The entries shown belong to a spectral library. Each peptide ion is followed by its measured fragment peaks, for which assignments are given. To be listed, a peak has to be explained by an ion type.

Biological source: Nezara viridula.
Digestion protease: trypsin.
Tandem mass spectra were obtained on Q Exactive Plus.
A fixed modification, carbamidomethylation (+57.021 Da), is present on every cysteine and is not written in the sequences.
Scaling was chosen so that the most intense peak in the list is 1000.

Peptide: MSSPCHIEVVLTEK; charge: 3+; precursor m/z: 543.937
(129.102, 240) [y1-H2O]
(130.086, 137) [y1-NH3]
(133.042, 57) [imm(C(cam))]
(147.113, 311) [y1]
(191.084, 503) [a2]
(201.068, 116) [b2-H2O]
(219.079, 248) [b2]
(230.096, 92) [int PC-CO]
(258.090, 157) [int PC]
(258.145, 132) [y2-H2O]
(276.154, 132) [y2]
(288.100, 172) [b3-H2O]
(377.202, 321) [y3]
(395.147, 47) [int PCH]
(472.272, 55) [y4-H2O]
(490.286, 257) [y4]
(534.307, 232) [y9++]
(589.358, 181) [y5]
(605.815, 42) [y10-NH3++]
(614.322, 203) [y10++]
(653.844, 102) [y11-H2O++]
(662.849, 1000) [y11++]
(688.420, 161) [y6]
(706.366, 509) [y12++]
(736.340, 99) [int PCHIEV]
(740.874, 45) [y13-H2O++]
(749.881, 538) [y13++]
(817.464, 286) [y7]
(930.553, 242) [y8]
(1067.604, 330) [y9]
(1227.644, 58) [y10]
Chance of being right: 0.99

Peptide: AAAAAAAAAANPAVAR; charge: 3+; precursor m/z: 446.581
(115.087, 490) [a2]
(141.102, 83) [int PA-CO]
(143.081, 710) [b2]
(169.097, 246) [int PA]
(175.119, 226) [y1]
(186.087, 64) [int AN]
(214.118, 597) [b3]
(246.154, 64) [y2]
(257.160, 508) [y5++]
(285.155, 350) [b4]
(328.196, 108) [y3-NH3]
(345.224, 147) [y3]
(356.192, 309) [b5]
(382.209, 105) [int NPAV]
(416.260, 184) [y4]
(427.229, 337) [b6]
(470.268, 65) [a7]
(498.266, 302) [b7]
(513.314, 1000) [y5]
(569.304, 294) [b8]
(627.357, 297) [y6]
(640.340, 115) [b9]
(698.392, 293) [y7]
(769.428, 230) [y8]
(840.467, 172) [y9]
Chance of being right: 0.99

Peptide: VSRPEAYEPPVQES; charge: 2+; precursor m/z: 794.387
(217.082, 132) [y2-H2O]
(294.180, 32) [int PPV]
(345.142, 146) [y3-H2O]
(346.125, 24) [y3-NH3]
(363.151, 80) [y3]
(422.241, 153) [int PPVQ]
(515.258, 101) [b9++]
(551.284, 130) [int PPVQE]
(563.781, 97) [b10++]
(569.303, 27) [b5]
(639.300, 38) [y6-NH3]
(656.326, 624) [y6]
(677.344, 47) [b12++]
(741.865, 102) [b13++]
(803.406, 121) [b7]
(904.455, 144) [a8]
(932.447, 1000) [b8]
(1029.496, 93) [b9]
(1197.629, 131) [a11]
(1225.626, 312) [b11]
(1353.681, 96) [b12]
Chance of being right: 0.99